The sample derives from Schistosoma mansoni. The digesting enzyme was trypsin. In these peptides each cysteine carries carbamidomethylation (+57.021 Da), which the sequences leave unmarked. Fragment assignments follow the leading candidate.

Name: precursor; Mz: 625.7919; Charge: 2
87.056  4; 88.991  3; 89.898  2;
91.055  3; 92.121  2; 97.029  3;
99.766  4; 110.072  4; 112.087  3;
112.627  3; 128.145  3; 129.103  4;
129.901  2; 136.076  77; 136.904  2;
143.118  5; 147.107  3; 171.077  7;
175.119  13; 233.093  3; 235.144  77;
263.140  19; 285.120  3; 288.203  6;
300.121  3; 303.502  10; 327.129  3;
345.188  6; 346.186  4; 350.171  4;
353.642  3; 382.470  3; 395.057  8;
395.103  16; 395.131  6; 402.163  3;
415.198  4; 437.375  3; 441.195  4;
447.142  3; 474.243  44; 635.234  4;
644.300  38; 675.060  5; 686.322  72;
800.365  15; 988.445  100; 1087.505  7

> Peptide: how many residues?
It has 11 residues.

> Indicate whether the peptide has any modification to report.
No modification to report.

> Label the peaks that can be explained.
{"y1": 175.12, "y3": 346.19, "y4": 474.24, "y6": 686.32, "y7": 800.37, "y9": 988.45, "y10": 1087.51, "b2": 263.14, "b3": 350.17, "b6-H2O": 644.30, "a2": 235.14, "internal NPD": 327.13, "immonium N": 87.06, "immonium R-NH3": 112.09, "immonium Y": 136.08}

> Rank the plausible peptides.
YVSTNPDQGNR
Match probability: 99%
Close rivals: none found

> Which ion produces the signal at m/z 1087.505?
m/z 1087.505, ion y10, the last 10 residues (VSTNPDQGNR), charge 1+.

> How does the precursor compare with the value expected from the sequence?
The computed m/z is 625.7916; the error is therefore +0.4 ppm.

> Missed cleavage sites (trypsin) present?
No missed cleavages.

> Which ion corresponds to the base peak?
m/z 988.445: y9, the last 9 residues (STNPDQGNR), charge 1+.